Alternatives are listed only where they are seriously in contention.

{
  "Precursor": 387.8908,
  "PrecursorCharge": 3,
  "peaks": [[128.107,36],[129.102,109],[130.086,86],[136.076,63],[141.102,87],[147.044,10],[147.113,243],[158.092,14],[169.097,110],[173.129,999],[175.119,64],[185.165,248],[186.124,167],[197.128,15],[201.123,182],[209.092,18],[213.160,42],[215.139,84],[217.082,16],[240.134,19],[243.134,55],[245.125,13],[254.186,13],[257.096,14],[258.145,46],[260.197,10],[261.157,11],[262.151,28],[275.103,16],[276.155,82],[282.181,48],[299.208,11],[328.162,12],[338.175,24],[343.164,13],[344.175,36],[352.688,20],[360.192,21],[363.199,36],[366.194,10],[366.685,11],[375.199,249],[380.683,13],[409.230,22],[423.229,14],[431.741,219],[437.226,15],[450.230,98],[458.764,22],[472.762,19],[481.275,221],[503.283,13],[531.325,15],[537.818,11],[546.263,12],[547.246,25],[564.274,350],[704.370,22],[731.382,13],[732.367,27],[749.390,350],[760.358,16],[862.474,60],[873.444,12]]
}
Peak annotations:
y(1)-NH3	158.092
a(2)	173.129
y(1)	175.119
int(LV-CO)	185.165
b(2)	201.123
int(LV)	213.160
y(2)-NH3	245.125
y(2)	262.151
b(3)-H2O	282.181
int(IK[Carbamidomethyl])	299.208
y(3)	363.199
y(6)-H2O++	366.194
y(6)-NH3++	366.685
y(6)++	375.199
y(7)-NH3++	423.229
y(7)++	431.741
y(4)	450.230
y(8)-NH3++	472.762
y(8)++	481.275
y(9)++	537.818
y(5)-H2O	546.263
y(5)-NH3	547.246
y(5)	564.274
y(6)-H2O	731.382
y(6)-NH3	732.367
y(6)	749.390
y(7)	862.474
Peptide matches:
- SLVIK[Carbamidomethyl]NSTSR (90%)
PTMs: carbamidomethylation on K5 | Chemical formula: C48H88N16O17 | Share of listed intensity explained: 68% | Backbone bonds with an ion: 9 of 9 | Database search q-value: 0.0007 | Protein match: Nibrin (NBN, O60934) | Protein positions: 661-670 | Organism: Homo sapiens

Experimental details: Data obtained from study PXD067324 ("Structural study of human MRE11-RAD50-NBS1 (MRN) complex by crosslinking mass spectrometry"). Sample origin: Homo sapiens. Conditions of this sample: material: purified recombinant MRN complex with ATM and DNA; strain: Expi293F (expression host); treatment: BS3 crosslinking with 80 bp dsDNA, ATP and ATM; extract: in-gel trypsin digest. The proteins had been digested by trypsin. The measurements were made on Orbitrap Exploris 480. Note that fragments of known charge are reported as if singly charged.